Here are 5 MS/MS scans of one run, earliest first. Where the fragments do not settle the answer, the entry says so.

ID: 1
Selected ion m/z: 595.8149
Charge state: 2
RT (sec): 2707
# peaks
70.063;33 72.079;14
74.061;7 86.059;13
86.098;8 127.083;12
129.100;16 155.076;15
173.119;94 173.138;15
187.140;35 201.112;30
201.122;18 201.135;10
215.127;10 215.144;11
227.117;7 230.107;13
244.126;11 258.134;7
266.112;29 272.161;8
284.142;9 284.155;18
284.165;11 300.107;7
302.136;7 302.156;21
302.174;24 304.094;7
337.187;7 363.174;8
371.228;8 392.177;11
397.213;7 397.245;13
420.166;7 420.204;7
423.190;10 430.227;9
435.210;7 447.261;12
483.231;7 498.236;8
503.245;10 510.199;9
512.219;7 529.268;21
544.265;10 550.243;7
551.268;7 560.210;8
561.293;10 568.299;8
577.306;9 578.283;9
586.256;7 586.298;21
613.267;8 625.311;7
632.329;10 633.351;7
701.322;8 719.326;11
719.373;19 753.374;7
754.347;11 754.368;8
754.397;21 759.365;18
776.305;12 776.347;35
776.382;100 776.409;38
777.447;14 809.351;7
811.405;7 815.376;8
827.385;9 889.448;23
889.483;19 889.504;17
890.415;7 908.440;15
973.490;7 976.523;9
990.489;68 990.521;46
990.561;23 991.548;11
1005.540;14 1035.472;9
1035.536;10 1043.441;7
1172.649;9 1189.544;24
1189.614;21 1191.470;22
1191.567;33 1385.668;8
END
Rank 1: TVTLGSANSNVK
Assignment confidence: confident, 99%
Also possible: none
Modifications: none | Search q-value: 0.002 | Protein's organism: Lactobacillus acidophilus | Residues the ladder does not order: T1-V2, S9-K12
Fragment assignments: 72.079 [imm V], 74.061 [a1], 86.098 [imm L/I], 129.100 [y1-H2O], 201.122 [b2], 272.161 [internal TLG], 284.165 [b3-H2O], 302.174 [b3], 371.228 [internal VTLG], 397.245 [b4-H2O], 430.227 [y4-NH3], 447.261 [y4], 544.265 [y5-NH3], 561.293 [y5], 632.329 [y6], 719.373 [y7], 759.365 [y8-NH3], 776.382 [y8], 889.483 [y9], 973.490 [y10-NH3], 990.521 [y10]

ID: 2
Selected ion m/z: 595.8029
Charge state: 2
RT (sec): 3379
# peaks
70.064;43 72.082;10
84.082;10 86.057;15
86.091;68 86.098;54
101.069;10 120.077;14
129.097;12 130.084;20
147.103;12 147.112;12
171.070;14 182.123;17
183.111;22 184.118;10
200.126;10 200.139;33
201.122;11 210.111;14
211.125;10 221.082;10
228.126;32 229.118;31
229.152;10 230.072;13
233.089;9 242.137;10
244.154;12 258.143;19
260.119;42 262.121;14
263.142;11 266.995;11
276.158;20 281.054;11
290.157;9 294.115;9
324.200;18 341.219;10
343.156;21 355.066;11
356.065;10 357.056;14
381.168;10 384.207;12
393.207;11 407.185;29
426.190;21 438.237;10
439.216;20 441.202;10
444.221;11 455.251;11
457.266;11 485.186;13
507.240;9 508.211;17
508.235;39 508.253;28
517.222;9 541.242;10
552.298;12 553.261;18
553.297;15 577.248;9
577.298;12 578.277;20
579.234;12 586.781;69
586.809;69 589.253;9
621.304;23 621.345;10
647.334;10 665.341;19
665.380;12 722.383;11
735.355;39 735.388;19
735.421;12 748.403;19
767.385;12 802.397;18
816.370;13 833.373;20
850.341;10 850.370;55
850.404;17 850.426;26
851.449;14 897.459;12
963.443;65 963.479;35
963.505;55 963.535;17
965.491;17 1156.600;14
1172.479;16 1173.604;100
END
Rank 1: QVLDNLTMEK
Assignment confidence: confident, 98%
Also possible: none
Modifications: none | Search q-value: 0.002 | Protein's organism: Homo sapiens | Residues the ladder does not order: Q1-V2
Fragment assignments: 72.082 [imm V], 84.082 [imm K-NH3], 86.098 [imm L/I], 101.069 [a1], 130.084 [y1-NH3], 147.112 [y1], 200.139 [a2], 228.126 [b2], 258.143 [y2-H2O], 276.158 [y2], 324.200 [b3-NH3], 341.219 [b3], 343.156 [internal LDN], 407.185 [y3], 438.237 [b4-H2O], 439.216 [b4-NH3], 508.235 [y4], 552.298 [b5-H2O], 553.261 [b5-NH3], 586.809 [parent-H2O^2+], 621.345 [y5], 665.380 [b6-H2O], 735.355 [y6], 767.385 [b7-NH3], 833.373 [y7-NH3], 850.404 [y7], 897.459 [b8-H2O], 963.479 [y8]

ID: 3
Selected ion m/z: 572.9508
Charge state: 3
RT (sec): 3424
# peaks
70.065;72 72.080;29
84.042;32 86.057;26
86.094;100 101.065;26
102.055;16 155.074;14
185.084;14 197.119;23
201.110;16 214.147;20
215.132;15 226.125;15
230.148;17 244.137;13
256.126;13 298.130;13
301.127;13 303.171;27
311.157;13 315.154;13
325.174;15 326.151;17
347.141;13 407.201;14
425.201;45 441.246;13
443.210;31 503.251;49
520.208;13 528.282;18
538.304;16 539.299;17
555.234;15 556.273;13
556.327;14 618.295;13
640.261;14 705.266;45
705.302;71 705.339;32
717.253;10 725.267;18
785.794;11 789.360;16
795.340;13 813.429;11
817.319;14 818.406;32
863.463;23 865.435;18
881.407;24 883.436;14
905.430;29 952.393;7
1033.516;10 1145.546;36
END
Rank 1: QISNLQQSISDAEQR
Assignment confidence: fairly confident, 95%
Also possible: none
Modifications: none | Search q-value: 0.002 | Protein's organism: Homo sapiens | Residues the ladder does not order: Q1-N4, A12-E13, Q14-R15
Fragment assignments: 84.042 [imm E-H2O], 86.094 [imm L/I], 102.055 [imm E], 214.147 [a2], 301.127 [y5-NH3^2+], 303.171 [y2], 425.201 [b4-H2O], 443.210 [b4], 503.251 [y4], 538.304 [b5-H2O], 539.299 [b5-NH3], 556.327 [b5], 618.295 [y5], 705.302 [y6], 818.406 [y7], 905.430 [y8], 1033.516 [y9]

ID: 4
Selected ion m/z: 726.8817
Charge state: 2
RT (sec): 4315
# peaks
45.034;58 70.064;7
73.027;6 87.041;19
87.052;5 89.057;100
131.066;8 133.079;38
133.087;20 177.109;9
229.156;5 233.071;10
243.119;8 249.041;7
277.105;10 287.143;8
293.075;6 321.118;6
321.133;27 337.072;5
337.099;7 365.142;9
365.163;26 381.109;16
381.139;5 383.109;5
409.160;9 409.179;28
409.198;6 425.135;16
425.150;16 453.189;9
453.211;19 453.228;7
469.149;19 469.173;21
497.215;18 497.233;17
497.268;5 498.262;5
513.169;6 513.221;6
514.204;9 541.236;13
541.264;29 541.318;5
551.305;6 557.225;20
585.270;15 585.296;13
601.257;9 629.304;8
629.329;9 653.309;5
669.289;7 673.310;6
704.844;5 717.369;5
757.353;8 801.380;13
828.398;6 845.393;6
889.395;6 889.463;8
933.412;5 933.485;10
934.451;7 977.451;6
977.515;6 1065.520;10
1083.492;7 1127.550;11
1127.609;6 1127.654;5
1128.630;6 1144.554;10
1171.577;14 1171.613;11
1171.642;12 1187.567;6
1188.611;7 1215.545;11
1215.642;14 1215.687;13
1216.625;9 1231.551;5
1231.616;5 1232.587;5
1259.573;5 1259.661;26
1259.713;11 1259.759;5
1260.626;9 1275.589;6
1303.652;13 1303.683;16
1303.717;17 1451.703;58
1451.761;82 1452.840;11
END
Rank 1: no reliable match

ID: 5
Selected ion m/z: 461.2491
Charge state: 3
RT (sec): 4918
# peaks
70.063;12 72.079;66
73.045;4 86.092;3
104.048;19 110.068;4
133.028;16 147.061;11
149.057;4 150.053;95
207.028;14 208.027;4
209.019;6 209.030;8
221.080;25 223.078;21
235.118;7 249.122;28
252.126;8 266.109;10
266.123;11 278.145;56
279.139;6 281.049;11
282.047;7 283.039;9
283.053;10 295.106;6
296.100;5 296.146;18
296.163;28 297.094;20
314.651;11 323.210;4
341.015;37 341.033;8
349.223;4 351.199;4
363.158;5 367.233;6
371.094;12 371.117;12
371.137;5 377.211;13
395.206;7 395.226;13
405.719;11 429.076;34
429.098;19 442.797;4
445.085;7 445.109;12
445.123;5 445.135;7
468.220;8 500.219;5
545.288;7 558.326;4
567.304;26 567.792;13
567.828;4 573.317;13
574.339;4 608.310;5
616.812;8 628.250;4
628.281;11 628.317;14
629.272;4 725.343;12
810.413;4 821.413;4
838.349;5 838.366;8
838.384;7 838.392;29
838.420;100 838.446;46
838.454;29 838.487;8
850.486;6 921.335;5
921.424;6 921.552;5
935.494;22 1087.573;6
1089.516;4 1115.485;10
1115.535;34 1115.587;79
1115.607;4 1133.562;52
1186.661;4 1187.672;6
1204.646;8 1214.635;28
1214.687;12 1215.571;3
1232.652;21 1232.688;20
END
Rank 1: unassigned

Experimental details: Cells removed by repeated centrifugation and 0.45 µm filtration; vesicles pelleted by ultracentrifugation. Pellets lysed by pressure in n-propanol/ammonium bicarbonate; pressure-cycling trypsin digestion; C18 nano-LC 180 min gradient, TripleTOF 5600 data-dependent MS/MS. Experimental condition: organism: Lactobacillus reuteri; strain: ATCC 23272; material: membrane vesicles; time: 60 h growth; medium: MRS broth, anaerobic. For digestion, trypsin was used. The instrument used was TripleTOF 5600.